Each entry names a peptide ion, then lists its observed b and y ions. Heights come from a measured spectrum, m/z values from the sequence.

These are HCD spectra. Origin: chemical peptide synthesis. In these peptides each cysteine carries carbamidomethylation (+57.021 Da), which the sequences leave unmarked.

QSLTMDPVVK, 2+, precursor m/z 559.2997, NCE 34
147.11[26] <y1>
216.10[11] <b2>
246.18[33] <y2>
329.18[4] <b3>
344.69[1] <y6²⁺>
345.25[2] <y3>
430.23[1] <b4>
442.30[100] <y4>
557.33[27] <y5>
676.30[2] <b6>
688.37[28] <y6>
789.42[44] <y7>
902.50[17] <y8>
989.53[9] <y9>

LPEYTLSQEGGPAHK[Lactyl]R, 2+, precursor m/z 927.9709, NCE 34
175.12[30] <y1>
211.14[16] <b2>
340.19[22] <b3>
375.24[14] <y2>
503.25[9] <b4>
512.29[16] <y3>
569.78[7] <y10²⁺>
604.30[18] <b5>
676.85[5] <y12²⁺>
680.38[16] <y5>
717.38[7] <b6>
737.41[17] <y6>
758.38[14] <y13²⁺>
794.43[48] <y7>
871.43[34] <y15²⁺>
923.47[34] <y8>
1051.53[31] <y9>
1138.56[100] <y10>
1251.64[40] <y11>
1352.69[50] <y12>
1515.76[16] <y13>
1644.80[17] <y14>

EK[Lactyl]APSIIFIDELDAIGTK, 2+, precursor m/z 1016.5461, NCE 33
147.11[13] <y1>
248.16[8] <y2>
305.18[34] <y3>
330.17[80] <b2>
401.20[87] <b3>
418.27[24] <y4>
481.25[3] <y9²⁺>
489.30[35] <y5>
498.26[3] <b4>
585.29[3] <b5>
604.33[22] <y6>
698.37[7] <b6>
717.41[19] <y7>
811.46[3] <b7>
816.45[4] <y15²⁺>
846.46[24] <y8>
961.48[50] <y9>
1074.57[46] <y10>
1186.64[3] <b10>
1221.64[100] <y11>
1334.72[70] <y12>
1447.80[12] <y13>
1534.84[8] <y14>
1631.89[55] <y15>
1702.93[13] <y16>

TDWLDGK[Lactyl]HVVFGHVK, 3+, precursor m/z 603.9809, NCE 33
147.11[23] <y1>
217.08[64] <b2>
246.18[31] <y2>
383.24[12] <y3>
403.16[33] <b3>
440.26[29] <y4>
461.77[31] <y8²⁺>
516.25[5] <b4>
561.82[8] <y9²⁺>
587.33[47] <y5>
590.34[57] <y10²⁺>
631.27[1] <b5>
647.85[97] <y11²⁺>
686.40[64] <y6>
704.39[100] <y12²⁺>
785.47[48] <y7>
797.43[69] <y13²⁺>
854.94[17] <y14²⁺>
922.53[66] <y8>
1122.64[4] <y9>
1179.66[13] <y10>
1294.69[25] <y11>
1407.77[6] <y12>
1427.70[1] <b12>